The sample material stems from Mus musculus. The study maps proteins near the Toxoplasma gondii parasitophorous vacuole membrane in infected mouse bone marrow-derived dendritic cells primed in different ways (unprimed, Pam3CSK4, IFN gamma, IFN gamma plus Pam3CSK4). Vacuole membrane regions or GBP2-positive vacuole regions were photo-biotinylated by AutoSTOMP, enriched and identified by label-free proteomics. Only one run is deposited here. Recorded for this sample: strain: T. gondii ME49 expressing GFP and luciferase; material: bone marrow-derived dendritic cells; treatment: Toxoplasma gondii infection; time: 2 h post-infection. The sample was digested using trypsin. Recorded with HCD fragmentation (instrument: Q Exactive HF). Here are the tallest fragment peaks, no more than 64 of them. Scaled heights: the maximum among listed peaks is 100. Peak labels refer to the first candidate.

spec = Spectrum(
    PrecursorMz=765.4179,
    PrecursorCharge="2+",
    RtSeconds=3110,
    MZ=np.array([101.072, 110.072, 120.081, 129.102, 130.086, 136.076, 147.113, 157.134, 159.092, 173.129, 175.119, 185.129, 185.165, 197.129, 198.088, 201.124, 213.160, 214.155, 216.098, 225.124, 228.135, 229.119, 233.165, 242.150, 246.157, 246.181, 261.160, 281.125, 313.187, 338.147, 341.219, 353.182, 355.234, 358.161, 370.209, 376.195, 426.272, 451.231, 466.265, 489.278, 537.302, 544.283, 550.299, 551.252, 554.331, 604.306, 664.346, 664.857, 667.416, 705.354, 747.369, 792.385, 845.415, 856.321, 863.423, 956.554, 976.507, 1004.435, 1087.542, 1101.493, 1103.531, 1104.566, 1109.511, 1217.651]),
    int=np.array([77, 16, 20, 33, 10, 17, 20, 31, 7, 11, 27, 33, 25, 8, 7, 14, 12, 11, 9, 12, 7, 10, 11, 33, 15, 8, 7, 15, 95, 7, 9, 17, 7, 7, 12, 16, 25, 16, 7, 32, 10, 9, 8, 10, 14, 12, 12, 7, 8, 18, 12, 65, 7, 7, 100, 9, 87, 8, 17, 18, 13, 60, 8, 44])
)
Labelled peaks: y1+ 175.119; y3+ 376.195; y4+ 489.278; y5+ 604.306; y6+ 705.354; y7+ 792.385; y8+ 863.423; y9+ 976.507; y10+ 1104.566; y11+ 1217.651; b2+ 185.129; b3+ 313.187; b4+ 426.272; b5+ 554.331; b6+ 667.416; y8-H2O+ 845.415; y10-NH3+ 1087.542; b5-NH3+ 537.302; a2+ 157.134; internal LS-CO 173.129; internal LS 201.124; internal LQ-CO 214.155; internal DL 229.119; internal LQ 242.150; internal LQL 355.234; internal QLQ 370.209; Q immonium 101.072
Candidate peptides:
#1 ALQLQLASTDLSNR | high
Modified residues: none | Molecular formula: C64H112N20O23 | Theoretical neutral mass: 1528.8209 Da | Mass error: +0.2 ppm | Backbone bonds with an ion: 11 of 13 | Source protein: 2'-5'-oligoadenylate synthase 3 (Oas3, Q8VI93) | Protein positions: 578-591 | Taxon: Mus musculus | Observed mass: 1528.821 Da | Termini: one end was not made by the enzyme | Stretches of unproven order: A1-L2, S12-N13